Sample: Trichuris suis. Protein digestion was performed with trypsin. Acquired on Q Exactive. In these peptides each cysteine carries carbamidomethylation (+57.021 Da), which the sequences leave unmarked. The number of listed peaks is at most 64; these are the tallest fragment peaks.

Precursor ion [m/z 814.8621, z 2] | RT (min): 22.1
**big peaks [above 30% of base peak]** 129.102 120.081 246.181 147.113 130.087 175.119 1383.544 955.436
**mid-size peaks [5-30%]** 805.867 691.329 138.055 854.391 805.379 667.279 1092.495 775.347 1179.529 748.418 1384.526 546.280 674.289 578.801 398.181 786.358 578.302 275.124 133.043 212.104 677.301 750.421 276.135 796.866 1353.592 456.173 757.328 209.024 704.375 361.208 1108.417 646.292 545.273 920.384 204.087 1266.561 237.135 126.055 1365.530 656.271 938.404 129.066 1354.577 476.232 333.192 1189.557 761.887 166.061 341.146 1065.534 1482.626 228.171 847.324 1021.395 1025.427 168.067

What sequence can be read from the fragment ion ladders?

Given a precursor m/z of 814.8621 and a charge of 2+, the neutral mass equals 1627.710 Da.

y series from the C-terminal end, starting value H2O + H+ (19.018):
y1 147.113: +128.095 = K
y2 246.181: +99.068 = V
y3 361.208: +115.027 = D
y4 476.232: +115.024 = D
y6 691.329: +215.097 = a mass that would fit N + T, or Q + S
y7 854.391: +163.062 = Y
y8 955.436: +101.045 = T
y9 1092.495: +137.059 = H
y10 1179.529: +87.034 = S
y11 1266.561: +87.032 = S
y12 1353.592: +87.031 = S
Between the last y ion and the whole peptide (MH+): 275.12 = a mass that would fit F + Q, or K + M(+15.99)

b-ion ladder, read starting at the N-terminus, from a single proton (1.007):
b? 129.066: +128.059 = a mass that would fit Q, or A + G
b? 276.135: +147.069 = F
b? 674.289: +398.154 = an open gap
b? 775.347: +101.058 = T
b? 938.404: +163.057 = Y
b? 1025.427: +87.023 = S
b? 1383.544: +358.117 = an open gap
b? 1482.626: +99.082 = V
Whole peptide (MH+, less water) minus the last b ion: 128.08 = K

Between the cleavages of b 1025.427 and y 476.232, by the precursor mass: 128.07 = Q

Combined: <gap 128.059>FSSSHTYSQDDVK. These steps give only the mass of each gap.

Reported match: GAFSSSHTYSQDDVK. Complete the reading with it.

128.059 Da is GA, whose residues add up to 128.059.
Whole peptide: calculated 1627.711 Da, measured 1627.710.

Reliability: 99%
Fragment ions: Imm-F at 120.08, b2 at 129.07, y1-H2O at 129.10, y1-NH3 at 130.09, y1 at 147.11, y2-H2O at 228.17, y2 at 246.18, b3 at 276.14, y3 at 361.21, y4 at 476.23, a7 at 646.29, b7 at 674.29, y12++ at 677.30, y6 at 691.33, b8-H2O at 757.33, b8 at 775.35, y14++ at 786.36, precursor-H2O++ at 805.87, y7 at 854.39, b9-H2O at 920.38, b9 at 938.40, y8 at 955.44, b10 at 1025.43, y9 at 1092.50, y10 at 1179.53, y11 at 1266.56, y12 at 1353.59, b13-H2O at 1365.53, b13 at 1383.54, b14 at 1482.63